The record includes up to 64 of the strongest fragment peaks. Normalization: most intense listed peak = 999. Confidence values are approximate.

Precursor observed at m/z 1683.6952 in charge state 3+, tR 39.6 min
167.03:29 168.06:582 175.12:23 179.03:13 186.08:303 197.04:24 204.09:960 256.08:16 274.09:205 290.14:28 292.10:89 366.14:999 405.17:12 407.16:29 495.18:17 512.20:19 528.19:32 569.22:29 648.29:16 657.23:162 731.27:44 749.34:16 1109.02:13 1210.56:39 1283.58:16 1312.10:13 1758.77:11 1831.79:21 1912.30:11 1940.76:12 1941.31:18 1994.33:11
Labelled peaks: HexNAc-2H2O oxonium (168.06), y1 (175.12), HexNAc-H2O oxonium (186.08), HexNAc oxonium (204.09), NeuAc-H2O oxonium (274.09), y2 (290.14), NeuAc oxonium (292.10), HexHexNAc oxonium (366.14), y3 (405.17), HexHexNAcFuc oxonium (512.20), Hex2HexNAc oxonium (528.19), y6 (648.29), HexHexNAcNeuAc oxonium (657.23), y7 (749.34), Y0 2+ (1109.02), Y1 2+ (1210.56), Y1+Fuc 2+ (1283.58), Y2 2+ (1312.10)
Ranked matches:
* SLGSGGSVSQLFSN(+2831.03)FTGSVDDR picked at isotope +1 | strong
Chemical formula: C202H323N35O113; Matched intensity: 93%; Bond coverage: 5 of 21; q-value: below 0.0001; Order not fixed by the main ion series: S1-F15, G17-V19

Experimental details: The protein sample was treated with trypsin for digestion. Fragmentation | HCD.